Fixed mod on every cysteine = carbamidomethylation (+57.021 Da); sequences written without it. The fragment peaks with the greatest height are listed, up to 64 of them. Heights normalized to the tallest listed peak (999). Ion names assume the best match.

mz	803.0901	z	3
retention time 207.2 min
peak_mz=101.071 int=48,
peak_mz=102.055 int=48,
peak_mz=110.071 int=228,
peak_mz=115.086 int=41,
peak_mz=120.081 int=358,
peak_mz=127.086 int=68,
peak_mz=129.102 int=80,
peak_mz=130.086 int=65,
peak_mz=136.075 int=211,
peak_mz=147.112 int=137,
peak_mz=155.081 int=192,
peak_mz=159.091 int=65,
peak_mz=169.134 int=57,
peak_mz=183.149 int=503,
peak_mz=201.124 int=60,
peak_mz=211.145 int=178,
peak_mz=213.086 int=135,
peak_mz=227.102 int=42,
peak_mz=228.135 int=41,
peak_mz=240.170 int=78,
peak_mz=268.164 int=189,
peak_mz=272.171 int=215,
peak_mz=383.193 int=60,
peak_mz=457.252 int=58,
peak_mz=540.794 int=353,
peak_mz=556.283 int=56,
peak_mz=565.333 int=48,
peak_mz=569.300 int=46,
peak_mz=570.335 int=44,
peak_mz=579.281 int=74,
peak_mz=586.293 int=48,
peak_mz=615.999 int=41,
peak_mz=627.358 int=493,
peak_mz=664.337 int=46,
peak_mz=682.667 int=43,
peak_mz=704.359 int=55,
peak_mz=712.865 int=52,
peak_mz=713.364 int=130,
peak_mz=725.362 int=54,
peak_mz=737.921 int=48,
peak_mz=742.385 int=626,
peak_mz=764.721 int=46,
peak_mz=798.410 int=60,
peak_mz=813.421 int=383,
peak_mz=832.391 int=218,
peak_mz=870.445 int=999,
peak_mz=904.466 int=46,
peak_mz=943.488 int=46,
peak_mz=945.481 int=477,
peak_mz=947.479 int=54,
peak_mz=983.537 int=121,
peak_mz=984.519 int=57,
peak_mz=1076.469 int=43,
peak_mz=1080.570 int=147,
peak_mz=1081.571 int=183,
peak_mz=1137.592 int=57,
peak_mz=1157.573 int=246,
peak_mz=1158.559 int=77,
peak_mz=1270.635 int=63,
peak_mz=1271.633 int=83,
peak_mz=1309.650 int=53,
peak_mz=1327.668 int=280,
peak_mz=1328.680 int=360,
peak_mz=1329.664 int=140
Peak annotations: y(2) +PR (272.171), y(4) +AN (457.252), y(5) +L (570.335), y(6) +G (627.358), y(7) +N(+0.98) (742.385), y(8) +A (813.421), y(9) +G (870.445), y(10) +I (983.537), y(11) +P (1080.570), y(11)++ (540.794), y(12) +G (1137.592), y(12)++ (569.300), b(5) (556.283), b(7) +FE (832.391), b(8) +L (945.481), b(10) +PD (1157.573), b(10)++ (579.281), b(11) +L (1270.635), b(12) +G (1327.668), b(12)++ (664.337), b(13)++ +P (712.865), y(7)-NH3 (725.362), b(12)-H2O (1309.650), int(GP-CO) (127.086), int(GP) (155.081), int(LP-CO) (183.149), int(LP) (211.145), int(PD) (213.086), int(LGP) (268.164), int(PDLG) (383.193), imm(E) (102.055), imm(H) (110.071), imm(F) (120.081), imm(Y) (136.075), y(11) M+1 (1081.571), b(11) M+1 (1271.633), b(12) M+1 (1328.680)
Sequence: VYGVHFELPDLGPIGAN(+0.98)GLANPR 90%
Modified residues: deamidation on N17 | Theoretical neutral mass: 2406.2332 Da | Source protein: Homogentisate 1,2-dioxygenase (HGD, Q93099) | Taxon: Homo sapiens | Order not shown by the fragments: V1-H5, F6-E7, P9-D10, A20-N21, P22-R23

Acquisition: Sample from Homo sapiens. Sample conditions: method: Q Exactive, LC-MS/MS. Fragmentation by HCD.